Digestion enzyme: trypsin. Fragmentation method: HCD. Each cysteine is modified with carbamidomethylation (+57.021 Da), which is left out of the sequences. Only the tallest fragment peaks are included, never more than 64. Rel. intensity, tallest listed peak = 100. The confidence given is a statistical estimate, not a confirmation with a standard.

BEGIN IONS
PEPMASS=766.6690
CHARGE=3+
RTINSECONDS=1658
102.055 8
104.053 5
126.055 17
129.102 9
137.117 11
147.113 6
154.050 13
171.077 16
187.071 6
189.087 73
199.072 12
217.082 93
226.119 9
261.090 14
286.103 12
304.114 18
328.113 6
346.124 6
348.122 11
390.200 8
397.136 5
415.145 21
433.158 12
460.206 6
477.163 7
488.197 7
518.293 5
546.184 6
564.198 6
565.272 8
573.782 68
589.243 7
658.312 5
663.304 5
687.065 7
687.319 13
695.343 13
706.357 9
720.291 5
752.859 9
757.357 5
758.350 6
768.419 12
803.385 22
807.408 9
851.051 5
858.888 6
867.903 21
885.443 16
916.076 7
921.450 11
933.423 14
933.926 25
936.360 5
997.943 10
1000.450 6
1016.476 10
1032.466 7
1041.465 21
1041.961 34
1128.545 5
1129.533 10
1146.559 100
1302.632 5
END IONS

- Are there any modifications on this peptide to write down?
  No reportable modification.

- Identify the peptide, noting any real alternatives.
  SESEMETDSGVPQNTGMKNEK
Confidence: 99%

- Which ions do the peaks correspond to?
  immonium E 102.055
immonium M 104.053
y1-H2O 129.102
y1 147.113
a2 189.087
b2-H2O 199.072
b2 217.082
internal PQ 226.119
internal EM 261.090
b3-H2O 286.103
b3 304.114
internal ESE-H2O 328.113
internal ESE 346.124
internal SEM 348.122
y3 390.200
b4-H2O 415.145
b4 433.158
internal ESEM 477.163
y4 518.293
b5-H2O 546.184
b5 564.198
y10-NH3(2+) 565.272
y10(2+) 573.782
y13(2+) 695.343
y6 706.357
y14(2+) 752.859
y15(2+) 803.385
y7 807.408
y16-H2O(2+) 858.888
y16(2+) 867.903
y8 921.450
y17(2+) 933.423
y17(2+) 13C 933.926
y18(2+) 997.943
y19(2+) 1041.465
y19(2+) 13C 1041.961
y10-H2O 1128.545
y10-NH3 1129.533
y10 1146.559

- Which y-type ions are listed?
  y1, y3, y4, y6, y7, y8, y10, y13, y14, y15, y16, y17, y18 and y19.